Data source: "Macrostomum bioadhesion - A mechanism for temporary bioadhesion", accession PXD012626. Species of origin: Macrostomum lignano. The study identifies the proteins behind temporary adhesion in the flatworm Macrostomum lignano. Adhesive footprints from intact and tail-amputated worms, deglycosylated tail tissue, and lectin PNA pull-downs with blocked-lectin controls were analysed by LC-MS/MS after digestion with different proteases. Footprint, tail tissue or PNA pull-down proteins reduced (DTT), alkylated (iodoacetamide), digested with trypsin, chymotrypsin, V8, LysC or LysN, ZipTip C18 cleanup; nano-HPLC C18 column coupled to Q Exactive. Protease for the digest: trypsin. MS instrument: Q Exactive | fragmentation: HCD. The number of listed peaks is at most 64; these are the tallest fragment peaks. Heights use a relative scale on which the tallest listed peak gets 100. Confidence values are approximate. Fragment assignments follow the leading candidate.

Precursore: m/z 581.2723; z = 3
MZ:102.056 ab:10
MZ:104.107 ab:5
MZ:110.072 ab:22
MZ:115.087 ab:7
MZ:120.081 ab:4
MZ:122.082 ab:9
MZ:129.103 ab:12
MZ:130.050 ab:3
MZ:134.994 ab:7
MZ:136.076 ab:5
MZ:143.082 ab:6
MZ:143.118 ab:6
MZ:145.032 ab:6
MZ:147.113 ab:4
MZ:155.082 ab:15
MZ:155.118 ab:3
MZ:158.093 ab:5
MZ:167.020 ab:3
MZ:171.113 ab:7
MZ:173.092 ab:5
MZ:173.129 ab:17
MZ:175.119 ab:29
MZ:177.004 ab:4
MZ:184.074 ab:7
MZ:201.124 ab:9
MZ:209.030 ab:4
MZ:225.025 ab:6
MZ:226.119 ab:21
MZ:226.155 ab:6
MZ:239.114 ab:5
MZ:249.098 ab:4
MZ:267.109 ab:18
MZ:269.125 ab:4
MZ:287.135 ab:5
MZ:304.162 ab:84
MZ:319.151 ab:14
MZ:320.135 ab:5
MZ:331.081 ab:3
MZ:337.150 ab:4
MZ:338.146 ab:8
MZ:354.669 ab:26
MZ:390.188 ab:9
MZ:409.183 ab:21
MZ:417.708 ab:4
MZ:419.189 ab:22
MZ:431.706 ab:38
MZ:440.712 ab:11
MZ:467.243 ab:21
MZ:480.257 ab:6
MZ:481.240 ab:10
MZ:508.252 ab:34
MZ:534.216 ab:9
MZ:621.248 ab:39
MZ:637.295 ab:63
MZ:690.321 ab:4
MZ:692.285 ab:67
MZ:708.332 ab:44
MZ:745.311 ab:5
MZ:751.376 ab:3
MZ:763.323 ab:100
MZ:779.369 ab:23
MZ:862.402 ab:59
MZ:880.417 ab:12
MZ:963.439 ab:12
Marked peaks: 175.119 is y1, 304.162 is y2, 419.189 is y3, 534.216 is y4, 621.248 is y5, 692.285 is y6, 763.323 is y7, 963.439 is y9, 267.109 is b2, 338.146 is b3, 409.183 is b4, 508.252 is b5, 637.295 is b6, 319.151 is b6(2+), 708.332 is b7, 354.669 is b7(2+), 779.369 is b8, 390.188 is b8(2+), 880.417 is b9, 440.712 is b9(2+), 158.093 is y1-NH3, 287.135 is y2-NH3, 745.311 is y7-H2O, 249.098 is b2-H2O, 320.135 is b3-H2O, 690.321 is b7-H2O, 481.240 is b10-H2O(2+), 239.114 is a2, 480.257 is a5, 751.376 is a8, 115.087 is internal AA-CO, 143.082 is internal AA, 143.118 is internal AV-CO, 155.082 is internal AT-H2O, 171.113 is internal AV, 173.092 is internal AT, 173.129 is internal TV-CO, 201.124 is internal TV, 102.056 is immonium E, 110.072 is immonium H
Proposed peptide: HEAAVEAATVAASDDER
Confidence in the match: 99%
Next best: n/a
Modified residues: none
Formula: C70H112N22O30
Mass error: +2.1 ppm
Backbone bonds with an ion: 15 of 16
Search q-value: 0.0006
Protein: Uncharacterized protein (BOX15_Mlig001776g3, A0A267EBN6)
Residues: 43-59
Precursor neutral mass: 1740.795 Da
Order not shown by the fragments: H1-E2